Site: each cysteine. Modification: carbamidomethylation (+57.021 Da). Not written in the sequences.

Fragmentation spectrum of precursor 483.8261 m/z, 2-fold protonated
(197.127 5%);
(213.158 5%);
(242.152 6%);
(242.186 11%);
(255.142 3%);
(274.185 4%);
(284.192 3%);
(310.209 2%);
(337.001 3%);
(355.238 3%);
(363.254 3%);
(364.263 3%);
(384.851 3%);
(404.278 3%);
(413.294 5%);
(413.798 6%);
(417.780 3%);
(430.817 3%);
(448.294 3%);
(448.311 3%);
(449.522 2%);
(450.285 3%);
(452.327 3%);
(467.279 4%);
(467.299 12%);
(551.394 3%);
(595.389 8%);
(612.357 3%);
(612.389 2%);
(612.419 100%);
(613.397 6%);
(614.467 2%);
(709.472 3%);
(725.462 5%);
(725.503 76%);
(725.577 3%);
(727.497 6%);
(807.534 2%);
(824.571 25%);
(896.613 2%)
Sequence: AAVLKPIVR
Conf.: 99%
Mods: none
Elemental formula: C45H83N13O10
Mass error: -1.0 ppm
Intensity explained: 75%
Protein match: Molybdenum cofactor sulfurase related protein (CCNA_00915, A0A0H3C6N0)
Organism: Caulobacter vibrioides
Precursor neutral mass: 965.638 Da
Order not shown by the fragments: K5-I7, V8-R9
Annotation:
213.158,int VL
242.152,b3
242.186,int LK
274.185,y2
355.238,b4
363.254,y6^2
404.278,y7-NH3^2
448.311,y8^2
452.327,int LKPI
467.299,y4-NH3
595.389,y5-NH3
612.419,y5
725.503,y6
807.534,y7-NH3
824.571,y7

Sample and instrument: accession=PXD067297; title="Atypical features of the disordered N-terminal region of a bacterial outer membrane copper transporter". The sample originates from Caulobacter vibrioides NA1000. The sample: strain: NA1000; medium: PYE. Digestion was done with trypsin. The peptides were measured on timsTOF Pro.